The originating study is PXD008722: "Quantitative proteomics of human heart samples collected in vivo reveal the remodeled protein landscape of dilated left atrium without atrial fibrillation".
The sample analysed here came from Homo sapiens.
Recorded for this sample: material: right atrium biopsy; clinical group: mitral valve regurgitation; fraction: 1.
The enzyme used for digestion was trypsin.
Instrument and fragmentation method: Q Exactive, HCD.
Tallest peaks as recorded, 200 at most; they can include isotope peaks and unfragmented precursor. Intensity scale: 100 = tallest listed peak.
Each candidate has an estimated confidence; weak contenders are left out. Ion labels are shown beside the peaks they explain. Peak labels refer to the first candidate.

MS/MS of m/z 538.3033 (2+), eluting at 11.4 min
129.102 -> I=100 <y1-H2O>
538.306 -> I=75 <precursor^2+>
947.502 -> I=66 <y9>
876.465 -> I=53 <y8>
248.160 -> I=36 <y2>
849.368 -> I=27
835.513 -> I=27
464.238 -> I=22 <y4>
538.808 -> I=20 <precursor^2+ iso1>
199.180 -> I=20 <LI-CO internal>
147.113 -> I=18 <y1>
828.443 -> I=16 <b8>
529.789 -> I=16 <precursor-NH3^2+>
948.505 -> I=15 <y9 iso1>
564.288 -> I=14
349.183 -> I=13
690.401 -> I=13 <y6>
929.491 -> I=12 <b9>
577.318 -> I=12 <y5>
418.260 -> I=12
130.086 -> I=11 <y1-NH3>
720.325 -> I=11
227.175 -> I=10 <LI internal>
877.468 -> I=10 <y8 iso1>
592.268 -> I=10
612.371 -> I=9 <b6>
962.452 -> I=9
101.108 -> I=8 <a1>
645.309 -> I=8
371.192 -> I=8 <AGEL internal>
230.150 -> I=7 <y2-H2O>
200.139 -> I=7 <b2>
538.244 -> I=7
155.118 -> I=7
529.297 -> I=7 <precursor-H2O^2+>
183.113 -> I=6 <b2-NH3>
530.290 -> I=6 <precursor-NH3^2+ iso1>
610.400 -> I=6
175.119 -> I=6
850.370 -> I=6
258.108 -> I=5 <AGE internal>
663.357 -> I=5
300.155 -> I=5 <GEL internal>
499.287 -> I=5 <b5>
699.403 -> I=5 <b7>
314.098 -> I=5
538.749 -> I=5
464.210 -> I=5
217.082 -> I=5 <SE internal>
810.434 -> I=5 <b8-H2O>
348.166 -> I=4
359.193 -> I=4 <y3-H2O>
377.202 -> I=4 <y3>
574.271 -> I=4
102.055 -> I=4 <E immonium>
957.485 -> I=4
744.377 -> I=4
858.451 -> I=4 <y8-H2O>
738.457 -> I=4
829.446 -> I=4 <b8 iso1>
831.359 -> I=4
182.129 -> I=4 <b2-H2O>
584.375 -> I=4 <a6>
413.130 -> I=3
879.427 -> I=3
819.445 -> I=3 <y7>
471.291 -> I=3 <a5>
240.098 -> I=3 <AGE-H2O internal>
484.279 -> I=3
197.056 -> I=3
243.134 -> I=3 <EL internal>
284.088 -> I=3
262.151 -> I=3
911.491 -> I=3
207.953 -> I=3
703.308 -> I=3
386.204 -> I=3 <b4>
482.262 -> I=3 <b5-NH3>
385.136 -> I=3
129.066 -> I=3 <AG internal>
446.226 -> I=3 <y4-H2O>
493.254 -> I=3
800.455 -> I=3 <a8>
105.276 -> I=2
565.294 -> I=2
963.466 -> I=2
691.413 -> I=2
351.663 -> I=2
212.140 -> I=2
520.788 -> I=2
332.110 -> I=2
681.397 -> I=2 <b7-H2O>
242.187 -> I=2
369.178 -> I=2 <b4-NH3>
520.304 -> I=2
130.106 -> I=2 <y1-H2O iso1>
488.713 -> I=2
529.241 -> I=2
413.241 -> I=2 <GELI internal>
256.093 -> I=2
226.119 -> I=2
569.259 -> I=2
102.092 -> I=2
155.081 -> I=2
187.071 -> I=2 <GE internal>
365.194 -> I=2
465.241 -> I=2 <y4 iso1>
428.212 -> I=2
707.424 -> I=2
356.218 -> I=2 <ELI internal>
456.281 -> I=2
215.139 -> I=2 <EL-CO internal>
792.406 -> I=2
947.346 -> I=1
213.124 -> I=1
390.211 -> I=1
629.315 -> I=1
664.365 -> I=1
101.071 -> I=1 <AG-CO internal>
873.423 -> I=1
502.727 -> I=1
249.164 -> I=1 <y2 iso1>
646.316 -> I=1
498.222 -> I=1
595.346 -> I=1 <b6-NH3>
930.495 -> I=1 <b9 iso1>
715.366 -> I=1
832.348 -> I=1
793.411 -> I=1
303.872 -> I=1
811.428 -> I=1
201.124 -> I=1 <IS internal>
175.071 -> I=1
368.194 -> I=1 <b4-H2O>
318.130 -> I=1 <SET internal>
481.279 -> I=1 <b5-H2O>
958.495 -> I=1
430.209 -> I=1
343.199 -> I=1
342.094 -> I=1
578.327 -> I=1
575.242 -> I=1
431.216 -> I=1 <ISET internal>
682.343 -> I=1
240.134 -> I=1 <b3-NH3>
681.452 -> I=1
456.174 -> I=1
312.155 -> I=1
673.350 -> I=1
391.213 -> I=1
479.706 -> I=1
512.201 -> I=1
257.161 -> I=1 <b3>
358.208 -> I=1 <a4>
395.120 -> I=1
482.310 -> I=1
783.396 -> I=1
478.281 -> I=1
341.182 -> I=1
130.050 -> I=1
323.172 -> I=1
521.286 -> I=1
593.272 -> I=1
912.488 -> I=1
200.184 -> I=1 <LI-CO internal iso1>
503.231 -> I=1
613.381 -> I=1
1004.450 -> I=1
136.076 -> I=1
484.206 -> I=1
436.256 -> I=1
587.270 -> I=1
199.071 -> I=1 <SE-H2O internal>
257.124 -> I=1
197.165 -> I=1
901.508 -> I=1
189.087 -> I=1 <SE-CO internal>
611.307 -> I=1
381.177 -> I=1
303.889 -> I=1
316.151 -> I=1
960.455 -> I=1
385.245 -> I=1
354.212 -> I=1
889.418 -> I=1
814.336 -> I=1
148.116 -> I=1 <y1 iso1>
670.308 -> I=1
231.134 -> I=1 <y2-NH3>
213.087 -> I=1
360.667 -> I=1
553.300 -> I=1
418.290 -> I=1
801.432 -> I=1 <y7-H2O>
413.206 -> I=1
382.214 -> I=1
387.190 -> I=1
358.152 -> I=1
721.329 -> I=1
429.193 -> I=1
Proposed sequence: KAGELISETK - 0.99
PTMs: none
Precursor mass error: -0.0 ppm
Protein's organism: Homo sapiens
Residues whose order the peaks leave open: none